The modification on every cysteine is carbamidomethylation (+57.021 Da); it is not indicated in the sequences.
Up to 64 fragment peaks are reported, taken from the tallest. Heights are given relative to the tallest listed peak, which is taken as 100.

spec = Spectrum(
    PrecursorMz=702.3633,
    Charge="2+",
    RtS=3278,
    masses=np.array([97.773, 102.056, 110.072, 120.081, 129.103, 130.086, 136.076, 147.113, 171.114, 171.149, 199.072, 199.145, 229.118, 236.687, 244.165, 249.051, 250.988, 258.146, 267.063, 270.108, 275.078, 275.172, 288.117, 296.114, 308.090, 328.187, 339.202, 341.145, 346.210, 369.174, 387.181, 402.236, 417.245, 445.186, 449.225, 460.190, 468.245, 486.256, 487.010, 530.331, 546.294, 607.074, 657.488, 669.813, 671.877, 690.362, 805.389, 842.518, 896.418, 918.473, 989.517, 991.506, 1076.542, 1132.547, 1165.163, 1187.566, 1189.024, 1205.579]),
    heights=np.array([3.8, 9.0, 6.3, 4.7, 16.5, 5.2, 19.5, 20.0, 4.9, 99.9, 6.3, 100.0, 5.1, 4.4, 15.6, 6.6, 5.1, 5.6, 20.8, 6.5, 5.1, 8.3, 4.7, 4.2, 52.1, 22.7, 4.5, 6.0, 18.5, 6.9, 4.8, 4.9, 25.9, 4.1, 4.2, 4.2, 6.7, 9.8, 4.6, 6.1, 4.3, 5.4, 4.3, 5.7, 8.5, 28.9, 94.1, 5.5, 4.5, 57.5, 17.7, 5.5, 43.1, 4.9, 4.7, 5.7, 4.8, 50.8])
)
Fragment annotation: imm(E) = 102.056; y1-H2O = 129.103; y1-NH3 = 130.086; y1 = 147.113; a2 = 171.149; b2 = 199.145; int VE = 229.118; y2-NH3 = 258.146; int ESA-H2O = 270.108; y2 = 275.172; int ESA = 288.117; b3 = 328.187; y3 = 346.210; y4 = 417.245; int ALN(+0.98)C = 460.190; b5-H2O = 468.245; b5 = 486.256; y5 = 530.331; y6 = 690.362; y7 = 805.389; y8 = 918.473; y9 = 989.517; y10 = 1076.542; y11-H2O = 1187.566; y11 = 1205.579
Leading candidate: VVESALN(+0.98)CIAAQK (confidence 0.99)
Modified residues: deamidation on N7 | Elemental formula: C59H102N16O21S | Intensity explained: 72% | Order not shown by the fragments: none

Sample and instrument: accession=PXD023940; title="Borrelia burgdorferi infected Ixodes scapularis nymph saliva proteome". Enzymatic digestion was performed using trypsin. Data acquired on Q Exactive.